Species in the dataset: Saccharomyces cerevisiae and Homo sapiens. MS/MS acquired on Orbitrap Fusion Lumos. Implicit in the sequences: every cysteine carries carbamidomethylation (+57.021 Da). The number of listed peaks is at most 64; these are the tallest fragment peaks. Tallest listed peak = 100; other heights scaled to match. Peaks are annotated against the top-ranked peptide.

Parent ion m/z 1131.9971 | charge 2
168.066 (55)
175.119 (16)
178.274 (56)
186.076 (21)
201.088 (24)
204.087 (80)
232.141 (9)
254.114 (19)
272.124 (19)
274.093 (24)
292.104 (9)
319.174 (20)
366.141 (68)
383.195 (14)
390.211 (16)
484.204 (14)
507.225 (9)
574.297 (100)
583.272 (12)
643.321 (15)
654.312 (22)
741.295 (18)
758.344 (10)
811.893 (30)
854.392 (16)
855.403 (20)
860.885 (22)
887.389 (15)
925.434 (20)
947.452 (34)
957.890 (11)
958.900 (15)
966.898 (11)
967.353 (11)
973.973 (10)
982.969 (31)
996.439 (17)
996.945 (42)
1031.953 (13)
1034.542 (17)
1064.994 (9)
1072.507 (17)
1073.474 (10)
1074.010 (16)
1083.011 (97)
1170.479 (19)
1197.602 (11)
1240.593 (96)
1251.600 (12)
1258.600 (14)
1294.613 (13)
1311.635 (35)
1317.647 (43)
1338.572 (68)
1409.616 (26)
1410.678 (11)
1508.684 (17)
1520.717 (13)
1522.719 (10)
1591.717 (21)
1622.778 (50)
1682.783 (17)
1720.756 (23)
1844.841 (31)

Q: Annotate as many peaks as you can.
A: 175.12 (y1), 201.09 (b2), 232.14 (y2), 254.11 (b3-H2O), 272.12 (b3), 319.17 (y3), 383.20 (internal PDVA), 390.21 (y4), 484.20 (internal PSSPD), 574.30 (y6), 583.27 (internal PSSPDV), 643.32 (y7-H3PO4), 741.30 (y7), 758.34 (y8-H3PO4), 811.89 (y17-H3PO4++), 854.39 (b9), 855.40 (y18-H3PO4++), 860.89 (y17++), 887.39 (y9-H3PO4), 925.43 (b10), 947.45 (y20-H3PO4++), 967.35 (y9-H2O), 982.97 (y21-H3PO4++), 996.44 (y20++), 1031.95 (y21++), 1072.51 (y11-H3PO4), 1083.01 (parent-H3PO4++), 1170.48 (y11), 1240.59 (y13-H3PO4), 1311.64 (y14-H3PO4), 1338.57 (y13), 1409.62 (y14), 1508.68 (y15), 1522.72 (b16), 1591.72 (b17-H3PO4), 1622.78 (y17-H3PO4), 1720.76 (y17)

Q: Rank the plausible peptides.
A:
#1 AEAPSSPDVAPAGKEDS(ph)PSASGR (prob. 0.98)

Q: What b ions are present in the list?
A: b2, b3, b9, b10 and b16.

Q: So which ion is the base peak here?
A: Ion: y6. m/z: 574.297. Corresponds to the last 6 residues (PSASGR), charge 1+.